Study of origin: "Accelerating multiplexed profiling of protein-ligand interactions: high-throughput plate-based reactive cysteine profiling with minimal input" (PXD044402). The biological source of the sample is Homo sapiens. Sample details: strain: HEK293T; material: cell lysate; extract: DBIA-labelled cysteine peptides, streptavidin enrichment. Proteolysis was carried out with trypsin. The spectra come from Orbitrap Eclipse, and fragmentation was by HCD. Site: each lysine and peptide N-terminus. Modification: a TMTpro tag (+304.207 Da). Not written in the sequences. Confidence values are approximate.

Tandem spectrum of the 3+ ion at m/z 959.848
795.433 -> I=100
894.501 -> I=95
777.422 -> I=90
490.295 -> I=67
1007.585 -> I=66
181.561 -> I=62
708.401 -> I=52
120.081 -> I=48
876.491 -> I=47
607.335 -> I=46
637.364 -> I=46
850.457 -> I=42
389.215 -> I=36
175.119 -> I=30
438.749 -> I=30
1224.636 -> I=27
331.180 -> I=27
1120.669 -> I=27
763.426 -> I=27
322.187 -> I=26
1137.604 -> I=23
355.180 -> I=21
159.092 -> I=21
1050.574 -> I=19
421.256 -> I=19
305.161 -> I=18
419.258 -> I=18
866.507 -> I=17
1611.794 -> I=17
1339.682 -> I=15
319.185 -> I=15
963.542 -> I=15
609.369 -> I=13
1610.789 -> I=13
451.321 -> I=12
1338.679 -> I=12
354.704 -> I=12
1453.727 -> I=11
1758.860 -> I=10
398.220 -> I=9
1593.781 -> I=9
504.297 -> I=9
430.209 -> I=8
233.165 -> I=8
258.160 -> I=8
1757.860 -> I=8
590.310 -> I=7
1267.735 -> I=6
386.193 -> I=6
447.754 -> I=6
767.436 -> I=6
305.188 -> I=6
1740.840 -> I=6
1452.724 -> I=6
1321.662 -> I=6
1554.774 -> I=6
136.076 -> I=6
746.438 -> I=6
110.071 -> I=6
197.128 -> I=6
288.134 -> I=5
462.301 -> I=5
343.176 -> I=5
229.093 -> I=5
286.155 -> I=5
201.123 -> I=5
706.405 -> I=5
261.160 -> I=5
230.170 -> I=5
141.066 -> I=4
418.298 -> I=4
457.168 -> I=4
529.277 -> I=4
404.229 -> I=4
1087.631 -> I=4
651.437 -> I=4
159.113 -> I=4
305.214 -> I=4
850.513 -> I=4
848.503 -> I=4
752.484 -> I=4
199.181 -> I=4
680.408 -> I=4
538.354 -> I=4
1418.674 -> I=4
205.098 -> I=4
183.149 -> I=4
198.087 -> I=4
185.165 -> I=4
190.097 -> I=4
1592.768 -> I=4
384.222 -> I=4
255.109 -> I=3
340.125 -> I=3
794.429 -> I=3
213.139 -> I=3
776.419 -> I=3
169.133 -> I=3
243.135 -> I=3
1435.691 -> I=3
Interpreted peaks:
* 175.119 = y1 +R
* 322.187 = y2 +F
* 421.256 = y3 +V
* 607.335 = y4 +W
* 706.405 = y5 +V
* 763.426 = y6 +G
* 850.457 = y7 +S
* 963.542 = y8 +I
* 1050.574 = y9 +S
* 1137.604 = y10 +S
* 1224.636 = y11 +S
* 1338.679 = y12 +N
* 1452.724 = y13 +N
* 1610.789 = y15 +GT
* 1757.860 = y16 +F
* 419.258 = b1 +N
* 490.295 = b2 +A
* 637.364 = b3 +F
* 708.401 = b4 +A
* 795.433 = b5 +S
* 894.501 = b6 +V
* 1007.585 = b7 +I
* 1120.669 = b8 +L
* 1267.735 = b9 +F
* 305.161 = y2-NH3
* 404.229 = y3-NH3
* 590.310 = y4-NH3
* 1321.662 = y12-NH3
* 1435.691 = y13-NH3
* 1740.840 = y16-NH3
* 777.422 = b5-H2O
* 876.491 = b6-H2O
* 462.301 = a2
* 609.369 = a3
* 680.408 = a4
* 767.436 = a5
* 866.507 = a6
* 201.123 = internal SI
* 205.098 = internal FG
* 229.093 = internal NN
* 233.165 = internal LF-CO
* 258.160 = internal VW-CO
* 261.160 = internal LF
* 286.155 = internal VW
* 343.176 = internal GVW
* 430.209 = internal SGVW
* 120.081 = Imm-F
* 159.092 = Imm-W
* 305.214 = intact tag
* 1339.682 = y12 isotope
* 1453.727 = y13 isotope
* 1611.794 = y15 isotope
* 1758.860 = y16 isotope
Peptide: NAFASVILFGTNNSSSISGVWVFR
Probability correct: 99%
Mods: only the fixed ones | Elemental formula: C126[13C]7H202N32[15N]2O37 | Theoretical neutral mass: 2876.5146 Da | Share of listed intensity explained: 75% | Bond coverage: 22 of 23 | Protein: Elongation factor 1-gamma (EEF1G, P26641) | Location: 355-378 | Measured neutral mass: 2876.522 Da | Residues whose order the peaks leave open: G10-T11